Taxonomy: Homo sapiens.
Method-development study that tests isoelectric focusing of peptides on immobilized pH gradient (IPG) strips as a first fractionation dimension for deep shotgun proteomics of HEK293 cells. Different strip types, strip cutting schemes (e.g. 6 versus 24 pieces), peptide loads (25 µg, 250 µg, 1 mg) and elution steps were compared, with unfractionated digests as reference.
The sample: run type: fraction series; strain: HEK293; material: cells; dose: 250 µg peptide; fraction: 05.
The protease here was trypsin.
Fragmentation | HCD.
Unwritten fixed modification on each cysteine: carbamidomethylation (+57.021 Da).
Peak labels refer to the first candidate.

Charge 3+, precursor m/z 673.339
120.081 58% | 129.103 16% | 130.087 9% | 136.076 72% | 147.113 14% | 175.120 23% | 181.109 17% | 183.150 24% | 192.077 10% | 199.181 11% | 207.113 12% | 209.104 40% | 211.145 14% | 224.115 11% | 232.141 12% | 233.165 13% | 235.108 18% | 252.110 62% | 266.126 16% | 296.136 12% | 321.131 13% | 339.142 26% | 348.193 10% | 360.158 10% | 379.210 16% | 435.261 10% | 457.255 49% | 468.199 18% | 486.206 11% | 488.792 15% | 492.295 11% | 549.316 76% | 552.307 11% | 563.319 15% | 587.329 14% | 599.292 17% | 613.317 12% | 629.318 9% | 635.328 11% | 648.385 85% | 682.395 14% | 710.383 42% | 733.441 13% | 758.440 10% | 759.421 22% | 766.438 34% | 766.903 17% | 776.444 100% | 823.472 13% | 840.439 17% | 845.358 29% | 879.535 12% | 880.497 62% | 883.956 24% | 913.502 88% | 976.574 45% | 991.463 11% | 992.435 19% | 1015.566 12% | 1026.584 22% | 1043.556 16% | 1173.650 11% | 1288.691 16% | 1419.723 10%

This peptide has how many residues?
It contains 17 residues.

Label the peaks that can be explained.
120.08	Imm-F
175.12	y1
207.11	internal SF-CO
224.12	a2
232.14	y2
235.11	internal SF
252.11	b2
266.13	internal HQ
321.13	b3-H2O
339.14	b3
348.19	internal SFL
360.16	internal LMD
379.21	y3
457.26	y8^2
468.20	b4-H2O
486.21	b4
492.30	y4
549.32	y5
587.33	y10^2
599.29	b5
635.33	y16^3
648.39	y6
759.42	y7-NH3
766.90	y13^2
776.44	y7
840.44	y14^2
845.36	b7
883.96	y15^2
913.50	y8
992.44	b8
1026.58	y9
1173.65	y10
1288.69	y11
1419.72	y12

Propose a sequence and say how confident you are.
1. [Carbamyl]-AHSFLMDFIHQVGLFGR 0.99